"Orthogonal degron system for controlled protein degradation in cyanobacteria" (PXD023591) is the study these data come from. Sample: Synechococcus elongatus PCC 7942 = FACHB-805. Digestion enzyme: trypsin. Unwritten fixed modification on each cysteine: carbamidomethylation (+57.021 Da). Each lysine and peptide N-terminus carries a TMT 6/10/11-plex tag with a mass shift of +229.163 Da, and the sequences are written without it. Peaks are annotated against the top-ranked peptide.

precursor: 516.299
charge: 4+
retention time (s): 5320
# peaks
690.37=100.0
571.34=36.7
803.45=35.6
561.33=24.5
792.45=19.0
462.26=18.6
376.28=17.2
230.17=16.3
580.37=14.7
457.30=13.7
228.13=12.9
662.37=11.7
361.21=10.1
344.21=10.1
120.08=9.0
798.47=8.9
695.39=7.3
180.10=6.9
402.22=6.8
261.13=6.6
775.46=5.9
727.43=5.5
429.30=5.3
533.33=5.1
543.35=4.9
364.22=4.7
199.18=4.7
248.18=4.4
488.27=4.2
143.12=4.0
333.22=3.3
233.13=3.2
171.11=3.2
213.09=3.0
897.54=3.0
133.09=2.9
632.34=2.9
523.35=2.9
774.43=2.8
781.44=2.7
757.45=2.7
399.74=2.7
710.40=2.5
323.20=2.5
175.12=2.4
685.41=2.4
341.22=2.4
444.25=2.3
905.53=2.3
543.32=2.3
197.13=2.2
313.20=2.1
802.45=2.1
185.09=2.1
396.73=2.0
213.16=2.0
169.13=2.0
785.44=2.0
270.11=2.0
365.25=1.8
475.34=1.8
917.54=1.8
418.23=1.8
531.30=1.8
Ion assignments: y_1 at 376.28, y_2 at 523.35, y_3 at 580.37, y_4 at 695.39, y_5 at 792.45, y_5²⁺ at 396.73, y_6 at 905.53, y_13²⁺ at 803.45, b_2 at 344.21, b_3 at 457.30, b_4 at 571.34, b_6 at 727.43, b_7 at 798.47, b_8 at 897.54, y_5-H2O at 774.43, b_6-NH3 at 710.40, b_7-NH3 at 781.44, a_3 at 429.30, a_4 at 543.35, VGA internal at 228.13, PDG internal at 270.11, GAVL internal at 341.22, immonium F at 120.08, intact tag at 230.17
Candidate sequences:
1. GGLNVGAVLM(ox)LPDGFK (0.99)
Modifications: oxidation on M10; Matched intensity: 46%; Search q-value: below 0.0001; Species: Synechococcus elongatus; Measured neutral mass: 2061.167 Da; Stretches of unproven order: G1-G2, V5-G6, L9-M10